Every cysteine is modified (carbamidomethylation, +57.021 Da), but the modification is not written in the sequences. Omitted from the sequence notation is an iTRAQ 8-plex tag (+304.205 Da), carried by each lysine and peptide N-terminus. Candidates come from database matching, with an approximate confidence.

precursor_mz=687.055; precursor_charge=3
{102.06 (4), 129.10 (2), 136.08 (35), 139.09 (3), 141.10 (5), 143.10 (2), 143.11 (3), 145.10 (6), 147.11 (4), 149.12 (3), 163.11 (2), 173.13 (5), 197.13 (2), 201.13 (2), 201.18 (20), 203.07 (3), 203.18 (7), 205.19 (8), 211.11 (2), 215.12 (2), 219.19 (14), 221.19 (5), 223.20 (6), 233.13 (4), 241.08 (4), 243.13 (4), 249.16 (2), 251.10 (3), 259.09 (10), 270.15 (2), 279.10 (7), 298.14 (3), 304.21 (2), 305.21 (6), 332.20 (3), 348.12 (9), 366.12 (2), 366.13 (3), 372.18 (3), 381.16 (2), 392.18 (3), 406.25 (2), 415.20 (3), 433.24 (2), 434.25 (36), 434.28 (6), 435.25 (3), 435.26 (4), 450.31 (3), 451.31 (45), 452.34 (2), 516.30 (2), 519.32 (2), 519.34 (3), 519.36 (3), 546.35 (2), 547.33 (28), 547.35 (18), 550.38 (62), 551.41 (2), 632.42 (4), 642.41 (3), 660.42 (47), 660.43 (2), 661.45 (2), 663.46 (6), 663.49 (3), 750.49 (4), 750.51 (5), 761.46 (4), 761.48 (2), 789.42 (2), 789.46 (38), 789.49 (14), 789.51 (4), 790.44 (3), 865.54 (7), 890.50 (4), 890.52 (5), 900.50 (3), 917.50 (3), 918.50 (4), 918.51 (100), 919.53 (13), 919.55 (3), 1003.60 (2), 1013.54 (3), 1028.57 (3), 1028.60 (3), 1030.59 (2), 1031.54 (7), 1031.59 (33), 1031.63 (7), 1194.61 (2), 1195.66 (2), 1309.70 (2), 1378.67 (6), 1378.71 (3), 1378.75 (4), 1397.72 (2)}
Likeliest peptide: ELLEEIYDSIVK (0.99)
Explained intensity: 61%
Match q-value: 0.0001
Order taken from the database: none
Peak assignments: 102.06: imm. E, 136.08: imm. Y, 203.07: internal DS, 243.13: internal LE, 251.10: internal YD-CO, 279.10: internal YD, 305.21: tag ion, 406.25: a1, 434.25: b1, 451.31: y1, 519.34: a2, 547.33: b2, 550.38: y2, 632.42: a3, 642.41: b3-H2O, 660.42: b3, 663.46: y3, 750.51: y4, 789.46: b4, 865.54: y5, 900.50: b5-H2O, 918.51: b5, 1003.60: a6, 1028.60: y6, 1031.59: b6, 1309.70: b8, 1378.71: b9-H2O

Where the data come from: The sample derives from Arachis hypogaea. Sample details: run type: fraction series; material: shell; extract: high-pH reversed-phase peptide fraction; itraq channels: mixed treatment conditions. Peptides were generated by digestion with trypsin. The data come from TripleTOF 5600.